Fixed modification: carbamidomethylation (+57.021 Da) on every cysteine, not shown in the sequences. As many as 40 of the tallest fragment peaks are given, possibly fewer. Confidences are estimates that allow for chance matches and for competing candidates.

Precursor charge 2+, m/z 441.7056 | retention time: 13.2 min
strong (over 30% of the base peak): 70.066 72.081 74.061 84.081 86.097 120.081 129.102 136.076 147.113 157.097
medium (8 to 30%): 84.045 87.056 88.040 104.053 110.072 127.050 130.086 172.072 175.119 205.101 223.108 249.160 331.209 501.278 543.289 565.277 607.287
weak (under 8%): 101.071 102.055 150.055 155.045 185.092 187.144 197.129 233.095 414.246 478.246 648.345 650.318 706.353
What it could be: {"TMENLM[+15.9949]K": "85%"}
Molecular formula: C35H63N9O13S2; Calculated monoisotopic mass: 881.3987 Da; Matched intensity: 48%; Bonds covered: 2 of 6; Order not fixed by the main ion series: T1-M2, E3-M6
Peak assignments: 147.113: y1+, 650.318: y5+, 233.095: b2+, 129.102: y1-H2O+, 130.086: y1-NH3+, 74.061: a1+, 205.101: a2+, 84.045: Imm-E-H2O, 84.081: Imm-K-NH3, 86.097: Imm-L/I, 87.056: Imm-N, 102.055: Imm-E, 104.053: Imm-M

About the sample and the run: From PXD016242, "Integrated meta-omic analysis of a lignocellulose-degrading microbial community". Sample details: organism: SEM1b microbial consortium (Ruminiclostridium thermocellum, Coprothermobacter proteolyticus, Methanothermobacter thermautotrophicus and others); material: cells from culture; medium: spruce cellulose medium; time: 13 h. The proteins underwent trypsin digestion. Precursors were fragmented using HCD; instrument: Q Exactive.